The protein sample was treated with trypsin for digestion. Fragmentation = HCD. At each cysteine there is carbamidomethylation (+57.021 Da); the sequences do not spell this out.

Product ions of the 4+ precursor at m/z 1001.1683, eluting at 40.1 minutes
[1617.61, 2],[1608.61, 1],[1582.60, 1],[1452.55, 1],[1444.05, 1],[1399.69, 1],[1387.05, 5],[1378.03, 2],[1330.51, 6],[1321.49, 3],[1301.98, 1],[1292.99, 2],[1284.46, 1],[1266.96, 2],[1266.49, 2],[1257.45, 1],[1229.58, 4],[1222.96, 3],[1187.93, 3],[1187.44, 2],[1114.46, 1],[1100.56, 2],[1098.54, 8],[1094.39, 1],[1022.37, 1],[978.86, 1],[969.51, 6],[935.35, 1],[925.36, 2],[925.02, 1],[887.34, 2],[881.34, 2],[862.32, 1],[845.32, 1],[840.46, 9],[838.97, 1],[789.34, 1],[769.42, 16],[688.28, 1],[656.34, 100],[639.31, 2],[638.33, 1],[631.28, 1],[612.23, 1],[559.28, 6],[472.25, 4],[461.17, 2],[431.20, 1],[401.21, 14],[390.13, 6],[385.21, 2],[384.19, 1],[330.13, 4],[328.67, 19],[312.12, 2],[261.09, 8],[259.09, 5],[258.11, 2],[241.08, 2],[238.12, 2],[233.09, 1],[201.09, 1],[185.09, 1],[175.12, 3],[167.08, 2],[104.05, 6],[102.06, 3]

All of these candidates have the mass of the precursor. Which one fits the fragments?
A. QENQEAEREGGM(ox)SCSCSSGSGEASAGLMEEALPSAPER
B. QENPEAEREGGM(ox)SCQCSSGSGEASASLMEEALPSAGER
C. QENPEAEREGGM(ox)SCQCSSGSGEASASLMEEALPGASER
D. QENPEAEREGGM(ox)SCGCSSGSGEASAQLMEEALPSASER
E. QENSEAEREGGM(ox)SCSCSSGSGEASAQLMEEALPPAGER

A - QENQEAEREGGM(ox)SCSCSSGSGEASAGLMEEALPSAPER.

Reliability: very strong
Assignments: {"y(1)": 175.12, "y(3)": 401.21, "y(4)": 472.25, "y(5)": 559.28, "y(6)": 656.34, "y(6)^2+": 328.67, "y(7)": 769.42, "y(7)^2+": 385.21, "y(8)": 840.46, "y(9)": 969.51, "y(10)": 1098.54, "y(11)": 1229.58, "y(13)": 1399.69, "b(2)": 258.11, "b(12)^2+": 688.28, "b(16)^2+": 935.35, "b(17)^2+": 978.86, "b(18)^2+": 1022.37, "b(20)^2+": 1094.39, "b(22)^2+": 1187.44, "b(23)^2+": 1222.96, "b(25)^2+": 1301.98, "b(26)^2+": 1330.51, "b(27)^2+": 1387.05, "b(28)^2+": 1452.55, "y(3)-NH3": 384.19, "y(6)-H2O": 638.33, "y(6)-NH3": 639.31, "b(2)-NH3": 241.08, "b(5)-NH3": 612.23, "b(24)-H2O^2+": 1257.45, "b(25)-H2O^2+": 1292.99, "b(26)-H2O^2+": 1321.49, "b(27)-H2O^2+": 1378.03, "b(28)-NH3^2+": 1444.05, "b(31)-NH3^2+": 1608.61, "int(PS-H2O)": 167.08, "int(PS)": 185.09, "int(EA)": 201.09, "int(ME-CO)": 233.09, "int(EE)": 259.09, "int(ME)": 261.09, "int(EAE-H2O)": 312.12, "int(EAE)": 330.13, "int(MEE)": 390.13, "int(GLME)": 431.20, "int(MEEA)": 461.17, "imm(E)": 102.06, "imm(M)": 104.05}